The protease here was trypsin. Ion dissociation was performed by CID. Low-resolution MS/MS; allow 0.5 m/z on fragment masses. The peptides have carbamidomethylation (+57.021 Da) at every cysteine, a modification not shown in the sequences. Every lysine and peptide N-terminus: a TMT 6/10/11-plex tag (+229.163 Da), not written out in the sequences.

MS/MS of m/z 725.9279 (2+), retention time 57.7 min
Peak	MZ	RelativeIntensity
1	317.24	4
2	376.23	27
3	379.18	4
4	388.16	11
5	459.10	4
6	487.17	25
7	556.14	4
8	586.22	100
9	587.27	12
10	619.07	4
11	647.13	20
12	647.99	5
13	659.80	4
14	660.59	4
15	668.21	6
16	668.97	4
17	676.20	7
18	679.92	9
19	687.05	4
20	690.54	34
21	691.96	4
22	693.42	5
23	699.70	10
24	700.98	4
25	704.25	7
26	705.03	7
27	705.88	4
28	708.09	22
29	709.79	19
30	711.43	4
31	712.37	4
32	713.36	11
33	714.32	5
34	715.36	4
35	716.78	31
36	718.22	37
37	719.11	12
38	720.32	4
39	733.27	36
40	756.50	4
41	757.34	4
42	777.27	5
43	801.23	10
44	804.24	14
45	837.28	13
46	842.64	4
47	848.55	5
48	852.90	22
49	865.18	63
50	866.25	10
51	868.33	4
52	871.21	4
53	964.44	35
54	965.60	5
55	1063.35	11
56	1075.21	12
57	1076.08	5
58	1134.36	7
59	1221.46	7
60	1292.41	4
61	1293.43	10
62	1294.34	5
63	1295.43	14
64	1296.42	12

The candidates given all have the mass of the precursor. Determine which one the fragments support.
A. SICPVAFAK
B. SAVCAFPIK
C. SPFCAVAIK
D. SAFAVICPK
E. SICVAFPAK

Option B.

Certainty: secure, 99%
Annotated peaks: 376.23 y1, 586.22 y3, 733.27 y4, 804.24 y5, 964.44 y6, 1063.35 y7, 1134.36 y8, 388.16 b2, 487.17 b3, 647.13 b4, 718.22 b5, 865.18 b6, 1075.21 b8, 459.10 a3, 837.28 a6, 716.78 p-H2O++, 587.27 y3 isotope, 647.99 b4 isotope, 719.11 b5 isotope, 866.25 b6 isotope, 965.60 y6 isotope, 1076.08 b8 isotope